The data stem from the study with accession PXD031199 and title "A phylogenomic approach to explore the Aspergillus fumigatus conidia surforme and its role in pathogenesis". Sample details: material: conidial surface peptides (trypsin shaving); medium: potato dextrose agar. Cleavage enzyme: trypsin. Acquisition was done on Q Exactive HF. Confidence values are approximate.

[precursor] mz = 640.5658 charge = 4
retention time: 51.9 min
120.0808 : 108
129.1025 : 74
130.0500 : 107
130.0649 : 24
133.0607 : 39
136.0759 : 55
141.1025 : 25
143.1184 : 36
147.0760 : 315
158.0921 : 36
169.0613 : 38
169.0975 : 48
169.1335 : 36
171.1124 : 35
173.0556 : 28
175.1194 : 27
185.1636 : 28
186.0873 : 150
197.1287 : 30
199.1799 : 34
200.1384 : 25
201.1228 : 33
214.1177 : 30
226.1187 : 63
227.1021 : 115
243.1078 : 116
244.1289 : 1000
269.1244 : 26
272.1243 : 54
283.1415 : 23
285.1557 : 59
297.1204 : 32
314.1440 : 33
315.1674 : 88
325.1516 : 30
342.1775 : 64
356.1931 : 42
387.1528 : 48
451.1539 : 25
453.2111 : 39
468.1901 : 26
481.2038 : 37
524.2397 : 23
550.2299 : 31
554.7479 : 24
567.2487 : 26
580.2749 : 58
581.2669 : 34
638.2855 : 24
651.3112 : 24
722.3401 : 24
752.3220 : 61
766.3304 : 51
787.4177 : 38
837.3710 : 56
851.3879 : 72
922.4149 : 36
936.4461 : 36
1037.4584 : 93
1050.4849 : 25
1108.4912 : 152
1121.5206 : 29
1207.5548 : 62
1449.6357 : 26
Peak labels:
147.08,y1
244.13,y2
315.17,y3
173.06,b2
272.12,b3
387.15,b4
752.32,b7
851.39,b8
922.41,b9
1037.46,b10
1108.49,b11
554.75,b11 2+
1207.55,b12
130.05,y1-NH3
226.12,y2-H2O
227.10,y2-NH3
141.10,internal AP-CO
143.12,internal VA-CO
158.09,internal NA-CO
169.10,internal AP
171.11,internal VA
186.09,internal NA
214.12,internal VN
243.11,internal NQ
285.16,internal AVN
314.14,internal ANQ
342.18,internal NQV
356.19,internal AVNA
481.20,internal DVEH
Candidate: DGVDVEHVADAVNAGVLGNANQVAPQ (99%)
Modified residues: none; Error: -0.8 ppm; Explained intensity: 71%; Cleavages seen: 12 of 25; Protein: Uncharacterized protein (AFUA_4G09310, Q4WPH8); Order not fixed by the main ion series: D1-G2, V5-H7, N13-V23